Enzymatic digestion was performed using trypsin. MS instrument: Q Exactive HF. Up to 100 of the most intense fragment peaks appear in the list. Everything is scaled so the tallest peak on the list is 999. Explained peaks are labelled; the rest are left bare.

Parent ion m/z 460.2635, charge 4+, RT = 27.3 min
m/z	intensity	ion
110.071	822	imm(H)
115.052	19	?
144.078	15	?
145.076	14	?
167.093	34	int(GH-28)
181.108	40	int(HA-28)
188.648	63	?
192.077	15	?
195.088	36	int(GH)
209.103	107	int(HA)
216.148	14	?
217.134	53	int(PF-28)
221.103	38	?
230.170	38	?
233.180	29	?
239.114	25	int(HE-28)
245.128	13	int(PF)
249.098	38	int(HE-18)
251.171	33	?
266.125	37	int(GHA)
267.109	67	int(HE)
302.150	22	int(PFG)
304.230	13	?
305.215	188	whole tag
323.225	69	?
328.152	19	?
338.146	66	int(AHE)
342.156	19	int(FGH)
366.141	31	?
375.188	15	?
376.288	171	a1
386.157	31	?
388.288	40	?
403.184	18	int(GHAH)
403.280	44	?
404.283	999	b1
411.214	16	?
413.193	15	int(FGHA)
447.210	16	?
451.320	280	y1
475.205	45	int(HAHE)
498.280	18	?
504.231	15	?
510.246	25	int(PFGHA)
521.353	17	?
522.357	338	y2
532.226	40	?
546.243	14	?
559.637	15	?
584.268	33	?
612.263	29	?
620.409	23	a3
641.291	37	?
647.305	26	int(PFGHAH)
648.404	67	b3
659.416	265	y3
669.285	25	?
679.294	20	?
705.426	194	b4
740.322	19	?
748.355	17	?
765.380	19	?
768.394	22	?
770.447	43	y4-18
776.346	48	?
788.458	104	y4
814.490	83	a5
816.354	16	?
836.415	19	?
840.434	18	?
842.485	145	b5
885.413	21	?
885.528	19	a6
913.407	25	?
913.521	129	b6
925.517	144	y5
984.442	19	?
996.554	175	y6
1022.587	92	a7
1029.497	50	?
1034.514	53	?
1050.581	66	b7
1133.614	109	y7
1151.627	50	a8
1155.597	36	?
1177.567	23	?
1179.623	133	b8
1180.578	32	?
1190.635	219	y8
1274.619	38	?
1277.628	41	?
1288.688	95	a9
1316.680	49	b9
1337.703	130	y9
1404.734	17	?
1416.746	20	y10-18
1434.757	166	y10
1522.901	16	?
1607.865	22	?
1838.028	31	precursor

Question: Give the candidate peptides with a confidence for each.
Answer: [TMTpro]-VPFGHAHEHAK[TMTpro]
Assignment confidence: 0.99

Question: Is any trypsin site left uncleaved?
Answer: No.

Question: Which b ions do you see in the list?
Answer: b1, b3, b4, b5, b6, b7, b8 and b9.

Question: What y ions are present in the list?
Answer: y1, y2, y3, y4, y5, y6, y7, y8, y9 and y10.

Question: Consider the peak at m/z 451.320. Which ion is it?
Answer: At m/z 451.320 the ion is y1, which denotes the last residue (K), charge 1+.